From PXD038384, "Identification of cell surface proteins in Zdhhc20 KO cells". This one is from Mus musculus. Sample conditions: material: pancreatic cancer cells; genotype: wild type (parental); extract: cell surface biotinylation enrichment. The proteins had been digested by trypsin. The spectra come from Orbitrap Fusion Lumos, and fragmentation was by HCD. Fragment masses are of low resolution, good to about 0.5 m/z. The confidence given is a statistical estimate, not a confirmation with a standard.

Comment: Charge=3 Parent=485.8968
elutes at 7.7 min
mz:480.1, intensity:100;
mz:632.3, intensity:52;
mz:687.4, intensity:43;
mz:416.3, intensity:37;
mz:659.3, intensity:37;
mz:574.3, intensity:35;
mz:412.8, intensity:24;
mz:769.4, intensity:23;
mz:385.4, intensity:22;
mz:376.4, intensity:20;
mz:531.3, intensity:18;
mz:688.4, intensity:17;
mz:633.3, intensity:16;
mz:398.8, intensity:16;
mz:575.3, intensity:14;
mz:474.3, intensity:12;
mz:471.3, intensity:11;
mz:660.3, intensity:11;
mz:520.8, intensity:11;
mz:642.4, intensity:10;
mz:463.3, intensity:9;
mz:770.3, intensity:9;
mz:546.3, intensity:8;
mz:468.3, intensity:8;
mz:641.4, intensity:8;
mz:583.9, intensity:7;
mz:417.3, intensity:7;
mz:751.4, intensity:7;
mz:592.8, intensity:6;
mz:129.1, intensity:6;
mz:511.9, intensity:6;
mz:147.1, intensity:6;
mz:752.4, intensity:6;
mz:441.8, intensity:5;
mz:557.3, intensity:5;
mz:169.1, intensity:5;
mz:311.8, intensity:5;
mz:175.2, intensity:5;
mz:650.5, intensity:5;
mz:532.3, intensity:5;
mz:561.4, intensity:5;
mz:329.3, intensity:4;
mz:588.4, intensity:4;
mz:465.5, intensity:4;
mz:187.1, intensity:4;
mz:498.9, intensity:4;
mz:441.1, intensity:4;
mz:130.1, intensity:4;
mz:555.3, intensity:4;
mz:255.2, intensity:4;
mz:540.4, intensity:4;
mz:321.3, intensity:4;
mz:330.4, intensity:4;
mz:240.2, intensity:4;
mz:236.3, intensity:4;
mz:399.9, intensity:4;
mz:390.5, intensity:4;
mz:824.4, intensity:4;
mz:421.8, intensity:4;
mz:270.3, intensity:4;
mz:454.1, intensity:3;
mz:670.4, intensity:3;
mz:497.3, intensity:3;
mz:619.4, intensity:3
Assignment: RGEQCIHTDSGPR [99%]
Modifications: none
From protein: Neurogenic locus notch homolog protein 2 (Notch2, O35516)
Protein positions: 1353-1365
Protein's organism: Mus musculus
Assigned peaks:
175.2  y1
329.3  y3
416.3  y4
531.3  y5
632.3  y6
769.4  y7
385.4  y7(2+)
441.8  y8(2+)
650.5  y12(2+)
471.3  b4
574.3  b5
687.4  b6
824.4  b7
412.8  b7(2+)
463.3  b8(2+)
520.8  b9(2+)
592.8  b11(2+)
255.2  y2-NH3
376.4  y7-H2O(2+)
670.4  b6-NH3
129.1  a1
546.3  a5
480.1  parent-H2O(3+)
417.3  y4 13C
532.3  y5 13C
575.3  b5 13C
633.3  y6 13C
688.4  b6 13C
770.3  y7 13C